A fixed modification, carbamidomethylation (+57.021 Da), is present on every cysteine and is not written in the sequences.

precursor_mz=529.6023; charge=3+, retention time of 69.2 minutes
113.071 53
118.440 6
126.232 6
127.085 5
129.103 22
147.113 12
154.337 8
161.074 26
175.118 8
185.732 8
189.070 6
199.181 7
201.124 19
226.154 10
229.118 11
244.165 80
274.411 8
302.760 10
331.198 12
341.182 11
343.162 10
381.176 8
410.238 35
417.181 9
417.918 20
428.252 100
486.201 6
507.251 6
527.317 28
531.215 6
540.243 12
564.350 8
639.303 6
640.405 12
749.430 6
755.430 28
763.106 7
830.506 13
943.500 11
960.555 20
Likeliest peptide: GMNDLLGMDLVPSPK
Certainty: high
Alternatives: none in contention
Mods: none
Chemical formula: C68H115N17O22S2
Error: +0.4 ppm
Cleavages seen: 9 of 14
Organism: Drosophila melanogaster
Residues whose order the peaks leave open: G1-M2, N3-L6, G7-M8
Ions assigned: y1 = 147.113; y2 = 244.165; y3 = 331.198; y4 = 428.252; y5 = 527.317; y6 = 640.405; y7 = 755.430; y9 = 943.500; b2 = 189.070; y1-H2O = 129.103; y2-H2O = 226.154; y4-H2O = 410.238; a2 = 161.074; DL-CO internal = 201.124; DL internal = 229.118; NDL internal = 343.162; LGMD internal = 417.181

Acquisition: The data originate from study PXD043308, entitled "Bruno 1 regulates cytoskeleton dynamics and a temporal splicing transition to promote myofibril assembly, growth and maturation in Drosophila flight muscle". The sample derives from Drosophila melanogaster. Experimental condition: material: flight muscle. Protein cleavage by trypsin. Fragmentation: HCD; instrument: Q Exactive HF.